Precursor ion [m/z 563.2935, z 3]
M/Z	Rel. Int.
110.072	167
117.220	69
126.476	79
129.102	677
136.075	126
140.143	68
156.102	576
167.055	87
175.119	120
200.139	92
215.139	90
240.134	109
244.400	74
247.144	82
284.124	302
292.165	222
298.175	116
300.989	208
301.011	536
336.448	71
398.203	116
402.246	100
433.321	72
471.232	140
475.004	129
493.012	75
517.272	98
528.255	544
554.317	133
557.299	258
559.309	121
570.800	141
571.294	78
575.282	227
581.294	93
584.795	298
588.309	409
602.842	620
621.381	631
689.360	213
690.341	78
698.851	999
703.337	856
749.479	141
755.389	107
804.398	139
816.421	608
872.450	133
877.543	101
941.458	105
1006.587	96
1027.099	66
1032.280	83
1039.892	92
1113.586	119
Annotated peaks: {"y1": 175.119, "y3": 402.246, "y4": 517.272, "y5": 588.309, "y6": 703.337, "y7": 816.421, "y9": 1113.586, "y9^2": 557.299, "y12^2": 698.851, "b2": 292.165, "b5": 575.282, "b7": 872.450, "y12-NH3^2": 690.341, "internal-PAD": 284.124, "internal-PADPK[Lactyl]": 581.294, "immonium Y": 136.075}
Top candidate: YKPADPK[Lactyl]LDADNIR, very likely, 85%
Error: +0.6 ppm | Explained intensity: 39% | Cleavages seen: 8 of 13 | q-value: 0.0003 | Source protein: Protein disulfide-isomerase (LOC113202737, A0A6J1RV84) | Protein positions: 326-339 | Residues whose order the peaks leave open: Y1-K2, P3-D5, P6-K7, N12-I13

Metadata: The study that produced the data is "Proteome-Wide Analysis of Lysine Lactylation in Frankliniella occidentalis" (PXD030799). The sample analysed here came from Frankliniella sp. BIOUG14947-G11. The sample: material: whole insect; extract: anti-lactyllysine immunoaffinity enrichment. The proteins had been digested by trypsin. For these measurements the instrument was Q Exactive HF and fragmentation was done by HCD.